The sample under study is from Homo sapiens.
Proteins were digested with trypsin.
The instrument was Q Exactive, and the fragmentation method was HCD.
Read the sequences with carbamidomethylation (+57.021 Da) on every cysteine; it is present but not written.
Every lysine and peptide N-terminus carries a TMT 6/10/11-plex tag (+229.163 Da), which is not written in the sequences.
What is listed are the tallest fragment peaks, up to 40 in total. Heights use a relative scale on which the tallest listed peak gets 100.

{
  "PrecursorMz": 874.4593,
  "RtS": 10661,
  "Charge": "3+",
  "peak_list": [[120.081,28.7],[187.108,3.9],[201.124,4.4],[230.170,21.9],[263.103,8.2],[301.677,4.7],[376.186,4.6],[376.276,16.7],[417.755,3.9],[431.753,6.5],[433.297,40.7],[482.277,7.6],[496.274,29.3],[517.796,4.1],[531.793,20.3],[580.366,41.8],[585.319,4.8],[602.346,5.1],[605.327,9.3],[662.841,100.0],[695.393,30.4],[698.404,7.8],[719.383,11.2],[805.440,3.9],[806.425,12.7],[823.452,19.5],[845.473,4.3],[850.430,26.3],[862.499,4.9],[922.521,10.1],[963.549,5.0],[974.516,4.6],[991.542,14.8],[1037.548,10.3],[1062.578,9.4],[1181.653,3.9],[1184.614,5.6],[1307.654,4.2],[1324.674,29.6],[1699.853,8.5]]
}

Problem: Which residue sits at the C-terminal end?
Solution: Lysine (K)

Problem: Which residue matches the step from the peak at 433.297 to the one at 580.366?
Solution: The peaks are 147.069 apart, matching phenylalanine (F) with residue mass 147.068.

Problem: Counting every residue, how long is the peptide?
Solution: Residue count: 18.

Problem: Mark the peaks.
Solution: 376.276 = y1 +K, 433.297 = y2 +G, 580.366 = y3 +F, 695.393 = y4 +D, 823.452 = y5 +Q, 922.521 = y6 +V, 1037.548 = y7 +D, 1184.614 = y8 +F, 602.346 = b3 +RSE, 301.677 = b3 2+, 862.499 = b5 +LF, 431.753 = b5 2+, 991.542 = b6 +E, 496.274 = b6 2+, 1062.578 = b7 +A, 531.793 = b7 2+, 605.327 = b8 2+ +F, 1324.674 = b9 +D, 662.841 = b9 2+, 719.383 = b10 2+ +L, 1699.853 = b12 +FD, 850.430 = b12 2+, 805.440 = y5-H2O, 806.425 = y5-NH3, 585.319 = b3-NH3, 698.404 = b4-NH3, 845.473 = b5-NH3, 974.516 = b6-NH3, 1307.654 = b9-NH3, 963.549 = a6, 263.103 = internal FD, 376.186 = internal FDL, 120.081 = imm F, 230.170 = cleaved tag

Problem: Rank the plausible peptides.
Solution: RSELFEAFDLFDVQDFGK (near certain)

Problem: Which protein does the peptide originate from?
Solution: Proto-oncogene vav (VAV1, P15498), residues 90 to 107.

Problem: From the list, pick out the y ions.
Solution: y1, y2, y3, y4, y5, y6, y7 and y8.